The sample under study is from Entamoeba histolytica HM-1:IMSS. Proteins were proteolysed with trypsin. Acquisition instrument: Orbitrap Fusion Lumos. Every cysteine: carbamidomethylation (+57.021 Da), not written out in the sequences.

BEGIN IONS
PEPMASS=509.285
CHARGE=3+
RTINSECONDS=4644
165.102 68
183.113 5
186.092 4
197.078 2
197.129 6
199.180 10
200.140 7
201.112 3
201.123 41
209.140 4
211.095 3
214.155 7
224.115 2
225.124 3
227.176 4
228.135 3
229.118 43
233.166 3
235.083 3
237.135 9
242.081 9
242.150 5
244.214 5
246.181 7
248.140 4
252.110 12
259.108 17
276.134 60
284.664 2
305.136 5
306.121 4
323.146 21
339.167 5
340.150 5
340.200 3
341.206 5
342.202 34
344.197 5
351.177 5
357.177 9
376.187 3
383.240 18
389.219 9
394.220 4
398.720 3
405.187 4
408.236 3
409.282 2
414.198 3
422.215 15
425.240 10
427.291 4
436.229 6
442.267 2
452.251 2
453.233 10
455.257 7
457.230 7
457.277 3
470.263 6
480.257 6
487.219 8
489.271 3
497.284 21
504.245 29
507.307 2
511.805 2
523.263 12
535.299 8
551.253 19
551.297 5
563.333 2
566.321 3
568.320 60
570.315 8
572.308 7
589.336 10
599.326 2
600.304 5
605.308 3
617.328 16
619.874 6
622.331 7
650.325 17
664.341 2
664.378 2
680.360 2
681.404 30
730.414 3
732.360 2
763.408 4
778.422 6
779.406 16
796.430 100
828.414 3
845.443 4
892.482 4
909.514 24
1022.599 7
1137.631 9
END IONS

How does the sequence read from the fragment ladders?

Precursor record: m/z 509.285 | charge 3+ | neutral mass 1524.833 Da.

y series, C-terminal end first, starting from the mass of water plus a proton (19.018):
y2 246.181: +227.163 = a gap, perhaps K + V
y3 383.240: +137.059 = H
y4 497.284: +114.044 = N
y5 568.320: +71.036 = A
y6 681.404: +113.084 = L/I
y7 796.430: +115.026 = D
y8 909.514: +113.084 = L/I
y9 1022.599: +113.085 = L/I
y10 1137.631: +115.032 = D
Remaining mass between the last y ion and MH+: 388.21 = a gap (residues unknown)

The b-ion series, read from the N-terminus, with a start of 1.007 (one proton):
b2 276.134: +275.127 = a gap, perhaps F + Q, or K + M(+15.99)
b3 389.219: +113.085 = L/I
b4 504.245: +115.026 = D
b5 617.328: +113.083 = L/I
b6 730.414: +113.086 = L/I
b7 845.443: +115.029 = D

So far the sequence reads [gap 275.127]LDLLDLANH[gap 227.163], with masses in place of the unread parts. Each L may be isoleucine.

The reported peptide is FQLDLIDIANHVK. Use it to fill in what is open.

275.127 Da is FQ, whose residues add up to 275.127.
227.163 Da is VK, whose residues add up to 227.163.
Peptide mass: 1524.830 Da (calculated).

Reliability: almost certain
Peak labels: LI-CO internal (199.180) | LD-CO internal (201.123) | HV-CO internal (209.140) | QL-CO internal (214.155) | NH-CO internal (224.115) | LI internal (227.176) | LD internal (229.118) | HV internal (237.135) | QL internal (242.150) | y2 (246.181) | a2 (248.140) | NH internal (252.110) | b2-NH3 (259.108) | b2 (276.134) | y5^2+ (284.664) | ANH internal (323.146) | y6^2+ (341.206) | LDL internal (342.202) | NHV internal (351.177) | QLD internal (357.177) | y3 (383.240) | b3 (389.219) | y7^2+ (398.720) | DIAN internal (414.198) | ANHV internal (422.215) | IANH internal (436.229) | y8^2+ (455.257) | DLID internal (457.230) | QLDL internal (470.263) | y4-NH3 (480.257) | b4-NH3 (487.219) | y4 (497.284) | b4 (504.245) | y9^2+ (511.805) | y5-NH3 (551.297) | y5 (568.320) | a5 (589.336) | b5-NH3 (600.304) | b5 (617.328) | y6-NH3 (664.378) | y6 (681.404) | b6 (730.414) | y7-H2O (778.422) | y7-NH3 (779.406) | y7 (796.430) | b7-NH3 (828.414) | b7 (845.443) | y8-NH3 (892.482) | y8 (909.514) | y9 (1022.599) | y10 (1137.631)